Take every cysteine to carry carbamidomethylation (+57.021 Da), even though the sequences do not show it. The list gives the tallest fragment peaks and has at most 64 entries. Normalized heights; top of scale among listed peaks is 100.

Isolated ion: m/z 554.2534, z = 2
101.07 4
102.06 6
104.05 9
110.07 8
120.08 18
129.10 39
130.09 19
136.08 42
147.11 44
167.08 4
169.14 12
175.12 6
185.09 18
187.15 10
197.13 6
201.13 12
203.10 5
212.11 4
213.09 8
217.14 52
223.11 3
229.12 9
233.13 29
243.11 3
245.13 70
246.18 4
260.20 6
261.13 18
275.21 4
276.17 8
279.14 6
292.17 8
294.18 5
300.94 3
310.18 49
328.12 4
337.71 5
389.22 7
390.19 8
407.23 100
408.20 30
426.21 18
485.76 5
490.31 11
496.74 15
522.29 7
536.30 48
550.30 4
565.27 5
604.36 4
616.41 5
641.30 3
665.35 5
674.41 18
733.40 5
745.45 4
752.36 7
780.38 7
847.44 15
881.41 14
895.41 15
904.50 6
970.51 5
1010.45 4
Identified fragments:
y1	147.11
y2	260.20
y6	780.38
y7	895.41
y8(2+)	496.74
b2	213.09
b3	328.12
y1-H2O	129.10
y1-NH3	130.09
a2	185.09
Imm-E	102.06
Imm-F	120.08
Call: DPDDEEFLK, near certain
Calculated mass: 1106.4768 Da
Precursor mass error: +13.9 ppm
Matched intensity: 21%
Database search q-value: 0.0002
Protein match: Aldo/keto reductase (RAK27_15560, A0AAW9K955)
Organism: Carnobacterium maltaromaticum
Observed mass: 1106.492 Da
Stretches of unproven order: D4-F7
Likely interfering peptide: M[Oxidation]LNENPFVK/2 at m/z 554.28, with y2 246.18, y4 490.31, y5 604.36, y6 733.40, y7 847.44

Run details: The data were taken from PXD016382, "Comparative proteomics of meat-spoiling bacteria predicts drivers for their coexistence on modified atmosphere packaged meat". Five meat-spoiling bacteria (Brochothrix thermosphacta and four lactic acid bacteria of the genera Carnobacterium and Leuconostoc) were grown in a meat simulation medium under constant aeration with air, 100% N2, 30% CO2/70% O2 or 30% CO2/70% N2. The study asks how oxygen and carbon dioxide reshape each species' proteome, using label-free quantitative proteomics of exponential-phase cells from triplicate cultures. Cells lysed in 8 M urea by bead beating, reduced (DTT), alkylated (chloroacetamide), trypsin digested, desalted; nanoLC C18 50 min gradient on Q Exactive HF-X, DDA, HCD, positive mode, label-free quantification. Sample conditions: material: bacterial cells; medium: meat simulation medium; time: exponential growth phase. Digestion enzyme: trypsin. Acquisition details: instrument Q Exactive HF-X, fragmentation HCD.